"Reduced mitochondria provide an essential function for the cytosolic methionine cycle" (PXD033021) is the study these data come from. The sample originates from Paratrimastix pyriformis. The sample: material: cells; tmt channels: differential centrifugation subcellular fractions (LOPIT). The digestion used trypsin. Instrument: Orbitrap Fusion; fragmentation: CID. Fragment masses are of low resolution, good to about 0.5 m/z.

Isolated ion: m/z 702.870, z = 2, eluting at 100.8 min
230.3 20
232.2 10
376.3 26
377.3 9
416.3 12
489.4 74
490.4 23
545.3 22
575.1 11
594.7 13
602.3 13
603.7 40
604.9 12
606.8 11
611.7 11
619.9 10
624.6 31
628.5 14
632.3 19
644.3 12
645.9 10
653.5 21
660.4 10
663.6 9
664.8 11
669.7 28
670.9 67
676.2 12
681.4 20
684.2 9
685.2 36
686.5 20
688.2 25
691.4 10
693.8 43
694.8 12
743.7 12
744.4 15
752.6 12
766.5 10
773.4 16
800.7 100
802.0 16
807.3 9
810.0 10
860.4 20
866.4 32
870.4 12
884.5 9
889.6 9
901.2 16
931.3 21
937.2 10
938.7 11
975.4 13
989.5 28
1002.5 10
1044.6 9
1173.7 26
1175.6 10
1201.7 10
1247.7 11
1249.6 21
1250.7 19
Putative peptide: (tmt)-WEVESALEGR
Estimated confidence: near certain
Other candidates: -
Mods: a TMT 6/10/11-plex tag on the N-terminus | Elemental formula: C59[13C]4H98N15[15N]O20 | Calculated monoisotopic mass: 1403.7248 Da | Share of listed intensity explained: 19% | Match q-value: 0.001 | Protein: F-box domain-containing protein (PAPYR_7009, A0ABQ8UIJ1) | Location: 1098-1107 | Species: Paratrimastix pyriformis | Measured neutral mass: 1403.725 Da
Matched peaks:
- 232.2: y2
- 416.3: b1
- 545.3: b2 or y5
- 632.3: y6
- 644.3: b3
- 693.8: precursor-H2O^2
- 773.4: b4
- 860.4: y8 or b5
- 931.3: b6
- 989.5: y9
- 1044.6: b7
- 1173.7: b8